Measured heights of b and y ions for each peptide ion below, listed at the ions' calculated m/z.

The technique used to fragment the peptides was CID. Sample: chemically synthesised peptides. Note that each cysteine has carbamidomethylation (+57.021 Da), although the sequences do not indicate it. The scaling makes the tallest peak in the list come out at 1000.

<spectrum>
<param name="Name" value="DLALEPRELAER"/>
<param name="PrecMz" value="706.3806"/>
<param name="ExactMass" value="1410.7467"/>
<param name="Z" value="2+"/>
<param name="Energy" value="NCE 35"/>
<m_z>229.118 300.155 304.162 375.199 387.217 398.222 413.239 435.743 462.743 488.283 500.265 519.285 542.282 556.807 592.325 617.325 619.325 639.335 648.867 773.426 795.436 870.479 924.479 999.522 1037.563 1108.600 1112.606 1237.642</m_z>
<RelativeIntensity>45 60 10 20 5 2 13 494 5 97 18 12 24 17 33 37 20 4 1000 2 18 48 56 8 17 23 4 202</RelativeIntensity>
<ion>"b2" "b3" "y2" "y3" "y6++" "b7++" "b4" "y7++" "b8++" "y4" "y8++" "b9++" "b5" "y9++" "y10++" "y5" "b11++" "b6" "y11++" "y6" "b7" "y7" "b8" "y8" "b9" "b10" "y9" "b11"</ion>
</spectrum>

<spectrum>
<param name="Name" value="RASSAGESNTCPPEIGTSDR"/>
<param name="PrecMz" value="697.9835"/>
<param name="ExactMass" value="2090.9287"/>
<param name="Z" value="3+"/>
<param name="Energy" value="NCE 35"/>
<m_z>201.608 228.146 237.127 268.127 290.146 315.178 330.159 377.178 389.190 402.210 430.696 437.717 473.247 478.226 481.220 486.243 530.268 535.247 561.236 566.259 609.762 616.782 648.331 658.288 659.311 673.804 717.320 722.810 746.343 777.374 779.352 781.841 807.862 810.352 845.870 858.386 860.386 874.427 889.386 901.902 932.903 959.416 961.433 968.421 971.479 1121.464 1131.510 1218.517 1232.558 1433.633 1444.612</m_z>
<RelativeIntensity>1 1 1 8 7 8 9 33 4 12 25 39 58 40 298 1000 59 231 495 186 49 44 122 19 84 67 24 147 86 14 209 3 51 11 112 84 100 88 13 25 13 30 109 13 896 418 83 2 8 2 1</RelativeIntensity>
<ion>"b4++" "b2" "b5++" "y5++" "y2" "b3" "b7++" "y3" "y7++" "b4" "b9++" "y8++" "b5" "y4" "b10++" "y9++" "b6" "y5" "b11++" "y10++" "b12++" "y11++" "y6" "b13++" "b7" "y12++" "y13++" "b14++" "b8" "y7" "b15++" "y14++" "b16++" "y15++" "y16++" "b17++" "b9" "y8" "y17++" "b18++" "y18++" "b19++" "b10" "y19++" "y9" "b11" "y10" "b12" "y11" "y13" "b14"</ion>
</spectrum>

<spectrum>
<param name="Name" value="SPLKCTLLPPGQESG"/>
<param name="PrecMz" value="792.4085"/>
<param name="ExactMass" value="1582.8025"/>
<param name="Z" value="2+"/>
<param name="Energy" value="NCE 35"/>
<m_z>292.114 298.176 420.173 426.271 457.262 477.194 505.789 554.315 574.247 582.826 586.302 646.855 671.299 687.349 700.366 711.376 748.893 754.893 784.384 800.433 897.468 913.518 998.515 1010.570 1107.623 1158.546 1164.645 1286.641 1292.703 1399.725 1421.746 1496.778</m_z>
<RelativeIntensity>2 3 2 4 1 2 1 1 35 1 6 6 1000 41 11 26 5 19 34 15 7 885 2 22 2 8 4 9 6 2 1 1</RelativeIntensity>
<ion>"y3" "b3" "y4" "b4" "b8++" "y5" "b9++" "b10++" "y6" "b11++" "b5" "b12++" "y7" "b6" "y13++" "b13++" "y14++" "b14++" "y8" "b7" "y9" "b8" "y10" "b9" "b10" "y11" "b11" "y12" "b12" "y13" "b13" "y14"</ion>
</spectrum>

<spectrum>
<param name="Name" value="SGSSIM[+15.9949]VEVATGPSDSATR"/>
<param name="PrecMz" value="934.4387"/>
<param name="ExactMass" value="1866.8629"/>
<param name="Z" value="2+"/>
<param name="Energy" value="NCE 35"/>
<m_z>276.167 319.125 347.204 432.209 434.236 446.212 481.731 531.265 549.263 579.244 636.295 645.320 678.313 718.838 733.348 790.369 807.355 818.896 862.412 890.923 891.417 906.424 962.454 977.461 1061.522 1078.509 1135.530 1190.565 1232.583 1289.633 1319.615 1434.642 1436.669 1521.674 1549.753 1592.711 1636.785 1693.759</m_z>
<RelativeIntensity>8 2 16 21 84 5 8 6 34 29 16 15 101 10 393 1000 95 9 34 75 654 261 754 146 511 176 51 286 2 108 7 22 104 7 1 2 1 2</RelativeIntensity>
<ion>"y2" "b4" "y3" "b5" "y4" "y9++" "y10++" "y11++" "y5" "b6" "y6" "y13++" "b7" "y14++" "y7" "y8" "b8" "y16++" "y17++" "y18++" "y9" "b9" "y10" "b10" "y11" "b11" "b12" "y12" "b13" "y13" "b14" "b15" "y14" "b16" "y15" "b17" "y16" "b18"</ion>
</spectrum>

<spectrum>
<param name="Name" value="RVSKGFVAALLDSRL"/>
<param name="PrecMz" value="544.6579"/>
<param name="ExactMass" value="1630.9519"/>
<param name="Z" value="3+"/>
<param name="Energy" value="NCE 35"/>
<m_z>172.108 188.121 236.156 256.177 288.203 302.177 338.200 343.209 358.719 375.235 387.735 394.237 423.253 429.756 458.772 471.304 479.290 490.262 515.314 528.325 571.856 581.335 603.346 629.369 645.382 672.885 716.430 738.433 750.936 774.462 787.467 845.499 858.504 916.536 957.573 1029.620 1104.641 1161.663</m_z>
<RelativeIntensity>3 2 1 49 19 11 26 45 20 691 128 12 153 24 267 98 174 426 312 79 191 8 545 1000 9 32 389 20 147 77 290 56 262 20 72 11 1 1</RelativeIntensity>
<ion>"b3++" "y3++" "b4++" "b2" "y2" "y5++" "b6++" "b3" "y6++" "y3" "b7++" "y7++" "b8++" "y8++" "b9++" "b4" "y9++" "y4" "b10++" "b5" "b11++" "y11++" "y5" "b12++" "y12++" "b13++" "y6" "y14++" "b14++" "b7" "y7" "b8" "y8" "b9" "y9" "b10" "y10" "y11"</ion>
</spectrum>